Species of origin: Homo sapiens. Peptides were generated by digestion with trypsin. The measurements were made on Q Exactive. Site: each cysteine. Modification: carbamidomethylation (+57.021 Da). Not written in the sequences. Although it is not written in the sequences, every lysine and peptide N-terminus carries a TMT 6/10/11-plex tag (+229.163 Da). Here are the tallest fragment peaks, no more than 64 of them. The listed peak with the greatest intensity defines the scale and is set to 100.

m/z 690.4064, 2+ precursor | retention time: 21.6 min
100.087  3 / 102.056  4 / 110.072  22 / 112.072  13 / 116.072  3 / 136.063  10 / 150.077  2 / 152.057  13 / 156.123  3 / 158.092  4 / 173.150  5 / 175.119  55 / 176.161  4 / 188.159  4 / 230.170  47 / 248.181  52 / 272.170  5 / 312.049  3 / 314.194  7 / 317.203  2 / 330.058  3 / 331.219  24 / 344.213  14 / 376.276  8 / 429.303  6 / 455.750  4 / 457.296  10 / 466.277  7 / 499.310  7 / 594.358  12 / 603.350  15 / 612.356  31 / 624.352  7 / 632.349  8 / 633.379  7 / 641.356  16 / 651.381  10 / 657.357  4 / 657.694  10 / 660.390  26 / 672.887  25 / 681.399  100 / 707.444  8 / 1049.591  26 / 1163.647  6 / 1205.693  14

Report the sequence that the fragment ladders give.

With a charge of 2+, the precursor at m/z 690.4064 amounts to 1378.798 Da as a neutral molecule.

b series, reading in from the N-terminus, initial value a proton (1.007):
b1 344.213: +343.206 = N with the terminal +229.16
b2 457.296: +113.083 = L/I
b3 594.358: +137.062 = H
b4 707.444: +113.086 = L/I
b(n) 1049.591: +342.147 = an unassigned stretch
b(n) 1205.693: +156.102 = R
Delta mass, final b ion to full peptide (MH+ minus water): 156.10 = R

Together the steps give NLHL<gap 342.147>RR, with each open stretch written as its mass. L stands for leucine or isoleucine, which have the same mass.

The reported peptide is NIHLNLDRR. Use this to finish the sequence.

NLD weighs 342.154, for the gap of 342.147.
The whole peptide comes to 1378.800 Da, against 1378.798 measured.

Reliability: firm
What each peak is: y1 (175.119) | y2 (331.219) | b1 (344.213) | b2 (457.296) | b3 (594.358) | b4 (707.444) | b7 (1049.591) | b8 (1205.693) | b8²⁺ (603.350) | y1-NH3 (158.092) | y2-NH3 (314.194) | a2 (429.303) | precursor-H2O²⁺ (681.399) | Imm-H (110.072) | cleaved tag (230.170)